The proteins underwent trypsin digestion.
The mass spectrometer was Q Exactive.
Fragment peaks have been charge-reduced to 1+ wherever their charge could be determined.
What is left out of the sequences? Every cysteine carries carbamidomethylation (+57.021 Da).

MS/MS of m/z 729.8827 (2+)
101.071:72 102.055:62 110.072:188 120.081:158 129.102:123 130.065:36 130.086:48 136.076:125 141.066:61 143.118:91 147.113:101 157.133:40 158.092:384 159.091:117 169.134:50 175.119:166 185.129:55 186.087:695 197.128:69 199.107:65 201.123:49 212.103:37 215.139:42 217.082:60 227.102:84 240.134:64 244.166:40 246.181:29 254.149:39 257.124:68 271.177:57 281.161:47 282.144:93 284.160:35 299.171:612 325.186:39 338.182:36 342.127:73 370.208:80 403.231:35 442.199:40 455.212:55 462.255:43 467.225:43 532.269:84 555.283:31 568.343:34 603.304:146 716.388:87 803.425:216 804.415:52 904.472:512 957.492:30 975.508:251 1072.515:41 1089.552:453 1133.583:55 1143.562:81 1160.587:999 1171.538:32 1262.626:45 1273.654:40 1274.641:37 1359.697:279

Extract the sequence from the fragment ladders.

The precursor, m/z 729.8827 with charge state 2+, has neutral mass 1457.751 Da.

From the C-terminus, the y series, with water plus one proton (19.018) as its origin:
y1 175.119: +156.101 = R
y3 403.231: +228.112 = a gap, perhaps D + L/I, or E + V, or M + P
y4 532.269: +129.038 = E
y5 603.304: +71.035 = A
y6 716.388: +113.084 = L/I
y7 803.425: +87.037 = S
y8 904.472: +101.047 = T
y9 975.508: +71.036 = A
y10 1089.552: +114.044 = N
y11 1160.587: +71.035 = A
MH+ - last y ion: 298.17 = a stretch that the mass alone does not identify

b ladder (N-terminus first), start = proton (1.007):
b2 186.087: +185.080 = a gap, perhaps A + N, or G + Q
b3 299.171: +113.084 = L/I
b4 370.208: +71.037 = A
b6 555.283: +185.075 = a gap, perhaps A + N, or G + Q

Sequence with mass gaps: {185.080}LANATSLAE{228.112}R. Read L as L or I.

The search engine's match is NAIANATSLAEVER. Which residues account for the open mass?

- NA: calculated 185.080, observed 185.080
- VE: calculated 228.111, observed 228.112
Its calculated mass is 1457.747 Da, and the precursor gives 1457.751.

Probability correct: 0.99
Fragment ions: 1160.587 = y11 | 186.087 = b2 | 299.171 = b3 | 904.472 = y8 | 1089.552 = y10 | 158.092 = a2 | 975.508 = y9 | 803.425 = y7 | 175.119 = y1 | 603.304 = y5 | 282.144 = b3-NH3 | 716.388 = y6 | 532.269 = y4 | 1143.562 = y11-NH3 | 370.208 = b4 | 257.124 = int(ANA) | 102.055 = immonium E | 271.177 = a3 | 185.129 = int(AI) | 201.123 = int(SL) | 281.161 = b3-H2O | 467.225 = b5-NH3 | 1072.515 = y10-NH3 | 157.133 = int(AI-CO) | 403.231 = y3 | 555.283 = b6 | 957.492 = y9-H2O